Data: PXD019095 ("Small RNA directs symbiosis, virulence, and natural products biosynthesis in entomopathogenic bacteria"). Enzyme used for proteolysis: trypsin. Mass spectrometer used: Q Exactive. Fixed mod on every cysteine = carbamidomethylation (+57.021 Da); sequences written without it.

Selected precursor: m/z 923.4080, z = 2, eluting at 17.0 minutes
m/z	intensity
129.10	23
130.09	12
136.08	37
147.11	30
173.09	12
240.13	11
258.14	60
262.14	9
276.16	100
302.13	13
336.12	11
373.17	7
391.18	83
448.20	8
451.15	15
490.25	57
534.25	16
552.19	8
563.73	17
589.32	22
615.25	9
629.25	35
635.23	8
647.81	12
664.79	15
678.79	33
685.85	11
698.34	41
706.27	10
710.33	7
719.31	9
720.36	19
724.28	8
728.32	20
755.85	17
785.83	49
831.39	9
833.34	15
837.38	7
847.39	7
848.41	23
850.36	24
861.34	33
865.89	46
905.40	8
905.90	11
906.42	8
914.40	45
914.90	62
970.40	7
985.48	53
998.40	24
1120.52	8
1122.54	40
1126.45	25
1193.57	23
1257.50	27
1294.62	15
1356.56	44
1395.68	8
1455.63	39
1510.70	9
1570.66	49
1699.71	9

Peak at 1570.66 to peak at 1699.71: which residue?
Subtraction gives 129.05, which matches the residue mass of glutamate (E) (129.04).

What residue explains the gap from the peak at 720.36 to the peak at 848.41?
The peaks are 128.05 apart, matching glutamine (Q) with residue mass 128.06.

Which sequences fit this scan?
1. DGYDTTAHHQMVVDEK, very strong, 99%

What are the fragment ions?
y1 = 147.11; y2 = 276.16; y3 = 391.18; y4 = 490.25; y5 = 589.32; y6 = 720.36; y7 = 848.41; y8 = 985.48; y9 = 1122.54; y10 = 1193.57; y11 = 1294.62; y11++ = 647.81; y12 = 1395.68; y12++ = 698.34; y13 = 1510.70; y13++ = 755.85; y14++ = 837.38; y15++ = 865.89; b3 = 336.12; b4 = 451.15; b5 = 552.19; b7 = 724.28; b8 = 861.34; b9 = 998.40; b10 = 1126.45; b10++ = 563.73; b11 = 1257.50; b11++ = 629.25; b12 = 1356.56; b12++ = 678.79; b13 = 1455.63; b13++ = 728.32; b14 = 1570.66; b14++ = 785.83; b15 = 1699.71; b15++ = 850.36; y1-H2O = 129.10; y1-NH3 = 130.09; y2-H2O = 258.14; y3-H2O = 373.17; y7-NH3 = 831.39; b6-H2O = 635.23; b7-H2O = 706.27; b13-H2O++ = 719.31; a8 = 833.34; a9 = 970.40; prec-H2O++ = 914.40; prec-NH3++ = 914.90; TA internal = 173.09; immonium Y = 136.08

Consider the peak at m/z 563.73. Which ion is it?
Ion b10++ is the peak at m/z 563.73: the first 10 residues (DGYDTTAHHQ), charge 2+.

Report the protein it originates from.
Fatty acid biosynthesis protein FabY (fabY, A0A6L9JHV1), residues 37 to 52.

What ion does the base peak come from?
m/z 276.16 is assigned as y2, that is, the last 2 residues (EK), charge 1+.

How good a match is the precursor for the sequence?
Calculation gives m/z 923.4072, hence an error of +0.8 ppm.